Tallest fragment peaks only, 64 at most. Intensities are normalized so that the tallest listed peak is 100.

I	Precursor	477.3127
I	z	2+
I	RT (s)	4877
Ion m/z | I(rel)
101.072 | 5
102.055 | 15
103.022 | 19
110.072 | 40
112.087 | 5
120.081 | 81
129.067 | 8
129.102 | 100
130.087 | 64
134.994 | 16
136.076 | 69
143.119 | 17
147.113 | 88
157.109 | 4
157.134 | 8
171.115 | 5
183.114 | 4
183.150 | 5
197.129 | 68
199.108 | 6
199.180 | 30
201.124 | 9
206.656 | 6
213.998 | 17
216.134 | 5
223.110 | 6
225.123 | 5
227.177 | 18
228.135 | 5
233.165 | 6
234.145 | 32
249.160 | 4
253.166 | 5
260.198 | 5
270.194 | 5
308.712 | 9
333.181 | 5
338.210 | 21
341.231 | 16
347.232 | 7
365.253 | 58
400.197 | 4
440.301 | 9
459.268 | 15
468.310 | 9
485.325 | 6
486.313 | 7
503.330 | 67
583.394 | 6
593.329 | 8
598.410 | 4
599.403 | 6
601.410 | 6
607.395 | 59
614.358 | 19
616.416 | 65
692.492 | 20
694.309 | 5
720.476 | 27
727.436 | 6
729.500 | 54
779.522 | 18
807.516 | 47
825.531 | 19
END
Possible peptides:
1) (-17.03)-QIIRILSK: favoured
2) (-17.03)-QIIIRLSK: outside chance
The peaks leave doubt about the order of one residue pair.
Observed mass: 952.611 Da
Explained peaks (best match):
129.102 → y1-H2O
147.113 → y1
197.129 → a2
616.416 → y5
130.087 → y1-NH3
607.395 → b5
365.253 → y6^2
729.500 → y6
807.516 → b7
234.145 → y2
199.180 → internal-II-CO
720.476 → b6
338.210 → b3
227.177 → internal-II
308.712 → y5^2
201.124 → internal-LS
468.310 → p-H2O^2
347.232 → y3
270.194 → internal-IR
112.087 → immonium R-NH3
101.072 → immonium Q
225.123 → b2
216.134 → y2-H2O
183.114 → internal-LS-H2O
598.410 → y5-H2O

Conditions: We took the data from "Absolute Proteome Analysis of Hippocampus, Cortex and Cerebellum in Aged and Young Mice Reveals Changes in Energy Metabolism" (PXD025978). The sample derives from Mus musculus. Proteins were digested with trypsin. Peptides were fragmented with HCD and the spectra were recorded on Q Exactive HF.